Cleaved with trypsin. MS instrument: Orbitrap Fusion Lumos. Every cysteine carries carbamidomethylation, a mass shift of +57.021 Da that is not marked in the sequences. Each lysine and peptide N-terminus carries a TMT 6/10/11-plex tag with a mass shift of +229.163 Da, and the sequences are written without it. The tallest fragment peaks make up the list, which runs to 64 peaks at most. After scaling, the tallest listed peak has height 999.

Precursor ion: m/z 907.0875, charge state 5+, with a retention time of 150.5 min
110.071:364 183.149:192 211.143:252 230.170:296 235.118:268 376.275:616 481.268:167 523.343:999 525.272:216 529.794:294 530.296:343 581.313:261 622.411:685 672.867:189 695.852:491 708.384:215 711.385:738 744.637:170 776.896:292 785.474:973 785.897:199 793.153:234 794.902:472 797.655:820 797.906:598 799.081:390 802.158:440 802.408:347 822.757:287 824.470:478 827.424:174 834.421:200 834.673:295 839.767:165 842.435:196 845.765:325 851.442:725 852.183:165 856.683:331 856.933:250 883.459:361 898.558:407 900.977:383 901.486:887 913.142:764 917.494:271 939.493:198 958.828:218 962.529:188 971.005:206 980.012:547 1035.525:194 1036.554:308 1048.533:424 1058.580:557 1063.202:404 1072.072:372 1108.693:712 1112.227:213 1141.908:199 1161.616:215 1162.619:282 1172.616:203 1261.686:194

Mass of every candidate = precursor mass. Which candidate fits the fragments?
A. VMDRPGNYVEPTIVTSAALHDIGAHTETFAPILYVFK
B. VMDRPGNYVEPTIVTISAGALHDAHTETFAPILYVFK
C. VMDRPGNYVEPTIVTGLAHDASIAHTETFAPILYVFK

The answer is C. b and y ions matched: 14 for A, 15 for B and 19 for C.

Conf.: 99%
Fragment ions: 523.343 y2, 785.474 y4, 913.142 b24+++, 851.442 b13++, 1108.693 y7, 622.411 y3, 376.275 y1, 980.012 b16++, 695.852 b10++, 794.902 b12++, 898.558 y5, 799.081 b20+++, 900.977 b14++, 1072.072 b18++, 110.071 imm(H), 1036.554 b17++, 230.170 tag ion, 822.757 b21+++, 211.143 int. PI, 958.828 b25+++, 971.005 b16-H2O++, 1141.908 b30+++, 785.897 b12-H2O++, 842.435 b13-H2O++, 1035.525 b27+++, 183.149 int. PI-CO
Probably co-isolated: LMNESLMLVTALNPHIGYDK (3+), giving 711.385 y4, 824.470 y5, 917.494 b6, 1048.533 b7, 1058.580 y7, 1161.616 b8, 1172.616 y8